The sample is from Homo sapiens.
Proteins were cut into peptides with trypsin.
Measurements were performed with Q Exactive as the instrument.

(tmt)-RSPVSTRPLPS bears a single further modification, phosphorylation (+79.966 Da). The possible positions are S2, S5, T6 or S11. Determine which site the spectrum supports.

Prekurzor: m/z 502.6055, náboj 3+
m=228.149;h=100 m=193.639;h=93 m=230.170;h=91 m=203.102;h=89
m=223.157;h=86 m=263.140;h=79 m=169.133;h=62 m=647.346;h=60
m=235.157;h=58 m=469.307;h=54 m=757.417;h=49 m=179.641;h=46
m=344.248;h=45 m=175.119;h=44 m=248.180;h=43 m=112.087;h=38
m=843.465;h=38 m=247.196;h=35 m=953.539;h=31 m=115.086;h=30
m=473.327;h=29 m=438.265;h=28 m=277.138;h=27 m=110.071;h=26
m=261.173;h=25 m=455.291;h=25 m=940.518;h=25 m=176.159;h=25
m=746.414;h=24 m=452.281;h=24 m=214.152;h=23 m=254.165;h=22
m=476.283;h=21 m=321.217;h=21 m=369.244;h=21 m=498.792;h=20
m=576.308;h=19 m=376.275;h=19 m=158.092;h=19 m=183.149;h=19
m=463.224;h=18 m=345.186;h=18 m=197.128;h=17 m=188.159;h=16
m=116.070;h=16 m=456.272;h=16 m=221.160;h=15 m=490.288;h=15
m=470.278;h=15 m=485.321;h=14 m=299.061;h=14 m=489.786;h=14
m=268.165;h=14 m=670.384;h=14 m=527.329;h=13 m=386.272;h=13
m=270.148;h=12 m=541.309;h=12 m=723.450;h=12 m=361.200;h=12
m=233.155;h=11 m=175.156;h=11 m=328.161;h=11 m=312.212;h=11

Checked against b2++ at 277.138, y7 at 757.417 and y9 at 953.539: S2 fits, no fit for S5. It is S2, and not T6, that fits b2++ at 277.138, y7 at 757.417 and y9 at 953.539. It is S2, and not S11, that fits y2 at 203.102, y7 at 757.417 and y9 at 953.539. Position of the modification: S2. Written out: (tmt)-RS(ph)PVSTRPLPS.

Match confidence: 99%
Fragment matches:
| m/z | ion |
|---|---|
| 112.087 | immonium R-NH3 |
| 193.639 | b1++ |
| 203.102 | y2 |
| 228.149 | b2-H3PO4++ |
| 230.170 | cleaved tag |
| 277.138 | b2++ |
| 345.186 | int. STR |
| 386.272 | b1 |
| 455.291 | b2-H3PO4 |
| 541.309 | int. PVSTR |
| 670.384 | y6 |
| 757.417 | y7 |
| 953.539 | y9 |